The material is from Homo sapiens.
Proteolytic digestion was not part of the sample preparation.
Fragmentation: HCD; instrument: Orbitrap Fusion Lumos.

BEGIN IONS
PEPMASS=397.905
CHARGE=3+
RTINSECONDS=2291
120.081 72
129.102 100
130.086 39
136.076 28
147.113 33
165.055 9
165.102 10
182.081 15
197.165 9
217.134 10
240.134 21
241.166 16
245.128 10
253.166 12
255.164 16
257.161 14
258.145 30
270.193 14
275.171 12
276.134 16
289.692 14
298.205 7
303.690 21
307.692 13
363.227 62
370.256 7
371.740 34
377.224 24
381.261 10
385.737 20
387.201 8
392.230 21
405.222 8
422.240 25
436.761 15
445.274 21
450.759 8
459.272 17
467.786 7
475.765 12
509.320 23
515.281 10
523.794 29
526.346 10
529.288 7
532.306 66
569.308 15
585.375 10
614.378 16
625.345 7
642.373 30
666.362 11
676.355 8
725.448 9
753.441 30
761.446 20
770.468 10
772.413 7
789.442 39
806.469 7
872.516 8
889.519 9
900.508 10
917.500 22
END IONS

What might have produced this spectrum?
KLRQPFFQK
Reliability: 99%

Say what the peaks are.
y1-18 at 129.102, imm F at 120.081, y8^2 at 532.306, y1-17 at 130.086, y1 at 147.113, y2-17 at 258.145, b6-17 at 753.441, y8-17^2 at 523.794, y3 at 422.240, b6-17^2 at 377.224, b4-17 at 509.320, b5-17^2 at 303.690, precursor-17^3 at 392.230, b6^2 at 385.737, b7^2 at 459.272, int FQ at 276.134, b4-17^2 at 255.164, y4 at 569.308, y2-18 at 257.161, int LR at 270.193, y7^2 at 475.765, y2 at 275.171, y5 at 666.362, b4 at 526.346, b6 at 770.468, b7-17 at 900.508, int PF at 245.128, b3-17 at 381.261, int PF-28 at 217.134, b7-17^2 at 450.759, int RQPF at 529.288

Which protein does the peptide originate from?
Protein SET (SET, Q01105), residues 75 to 83 (other genes whose proteins hold it: 1).

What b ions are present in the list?
b4, b6 and b7.

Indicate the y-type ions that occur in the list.
y1, y2, y3, y4, y5, y7 and y8.